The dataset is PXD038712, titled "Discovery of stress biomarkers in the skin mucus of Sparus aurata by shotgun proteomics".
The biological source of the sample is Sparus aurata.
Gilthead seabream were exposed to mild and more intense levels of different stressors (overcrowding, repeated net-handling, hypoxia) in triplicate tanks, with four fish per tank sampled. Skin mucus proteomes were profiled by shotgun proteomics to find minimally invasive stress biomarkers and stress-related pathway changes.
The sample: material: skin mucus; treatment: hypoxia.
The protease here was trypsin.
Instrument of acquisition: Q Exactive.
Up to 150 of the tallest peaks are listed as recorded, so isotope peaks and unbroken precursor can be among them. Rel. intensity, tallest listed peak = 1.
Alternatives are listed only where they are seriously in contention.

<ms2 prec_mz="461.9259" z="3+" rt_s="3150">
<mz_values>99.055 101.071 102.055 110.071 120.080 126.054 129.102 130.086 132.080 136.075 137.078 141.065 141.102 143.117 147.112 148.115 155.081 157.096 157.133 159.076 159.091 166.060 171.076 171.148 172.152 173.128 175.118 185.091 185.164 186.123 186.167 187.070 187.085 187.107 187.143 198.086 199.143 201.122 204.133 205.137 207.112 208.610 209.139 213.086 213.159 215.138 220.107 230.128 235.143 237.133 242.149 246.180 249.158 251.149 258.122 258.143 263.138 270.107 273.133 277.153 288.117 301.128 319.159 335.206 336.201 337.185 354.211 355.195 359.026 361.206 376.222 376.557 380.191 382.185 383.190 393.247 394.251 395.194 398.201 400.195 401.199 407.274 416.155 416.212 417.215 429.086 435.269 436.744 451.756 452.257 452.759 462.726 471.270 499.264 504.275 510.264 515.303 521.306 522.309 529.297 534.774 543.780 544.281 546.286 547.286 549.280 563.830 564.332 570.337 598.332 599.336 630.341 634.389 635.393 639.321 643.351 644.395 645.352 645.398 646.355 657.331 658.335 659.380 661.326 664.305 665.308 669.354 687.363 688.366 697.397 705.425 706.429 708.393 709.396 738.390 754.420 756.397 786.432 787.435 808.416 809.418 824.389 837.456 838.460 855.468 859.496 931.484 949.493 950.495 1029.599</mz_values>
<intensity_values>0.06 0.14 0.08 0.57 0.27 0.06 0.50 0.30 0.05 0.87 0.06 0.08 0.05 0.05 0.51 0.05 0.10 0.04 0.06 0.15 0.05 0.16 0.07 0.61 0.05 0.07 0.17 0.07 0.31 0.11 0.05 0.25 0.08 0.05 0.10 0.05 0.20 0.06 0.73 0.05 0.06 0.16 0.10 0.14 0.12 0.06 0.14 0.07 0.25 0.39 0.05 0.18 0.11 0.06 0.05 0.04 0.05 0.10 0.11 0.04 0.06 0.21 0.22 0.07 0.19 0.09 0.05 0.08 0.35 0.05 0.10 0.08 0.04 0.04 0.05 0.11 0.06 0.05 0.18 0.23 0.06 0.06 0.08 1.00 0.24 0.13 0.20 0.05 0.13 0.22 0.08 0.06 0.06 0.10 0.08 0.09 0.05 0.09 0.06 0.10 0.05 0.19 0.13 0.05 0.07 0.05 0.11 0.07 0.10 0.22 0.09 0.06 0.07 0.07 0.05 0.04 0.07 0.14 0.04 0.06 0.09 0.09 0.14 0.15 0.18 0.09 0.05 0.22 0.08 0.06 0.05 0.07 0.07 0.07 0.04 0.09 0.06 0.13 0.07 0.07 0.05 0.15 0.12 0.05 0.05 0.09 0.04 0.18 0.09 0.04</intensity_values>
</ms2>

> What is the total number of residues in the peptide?
13 residues long.

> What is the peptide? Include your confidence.
VVVHYVGTLPDGK, probability 99%

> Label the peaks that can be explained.
  147.11 y1
  204.13 y2
  319.16 y3
  416.21 y4
  208.61 y4++
  529.30 y5
  630.34 y6
  687.36 y7
  786.43 y8
  949.49 y9
  543.78 y10++
  199.14 b2
  435.27 b4
  598.33 b5
  697.40 b6
  754.42 b7
  855.47 b8
  129.10 y1-H2O
  130.09 y1-NH3
  186.12 y2-H2O
  187.11 y2-NH3
  398.20 y4-H2O
  669.35 y7-H2O
  931.48 y9-H2O
  534.77 y10-H2O++
  837.46 b8-H2O
  171.15 a2
  407.27 a4
  570.34 a5
  141.07 internal GT-H2O
  157.10 internal VG
  159.08 internal GT
  185.09 internal PD-CO
  187.14 internal TL-CO
  209.14 internal VH-CO
  213.09 internal PD
  215.14 internal TL
  235.14 internal YV-CO
  237.13 internal VH
  258.14 internal VGT
  263.14 internal YV
  270.11 internal PDG
  273.13 internal HY-CO
  301.13 internal HY
  336.20 internal VVH
  383.19 internal LPDG
  400.20 internal VHY
  499.26 internal VVHY
  110.07 imm. H
  136.08 imm. Y
  137.08 imm. Y 13C
  148.12 y1 13C
  172.15 a2 13C
  205.14 y2 13C
  401.20 internal VHY 13C
  417.22 y4 13C
  544.28 y10++ 13C
  599.34 b5 13C
  688.37 y7 13C
  787.44 y8 13C
  838.46 b8-H2O 13C
  950.50 y9 13C
Another precursor seems to contribute: QSALQFVK [z=2] - y2 246.18, y3 393.25, y4 521.31, y5 634.39, y6 705.43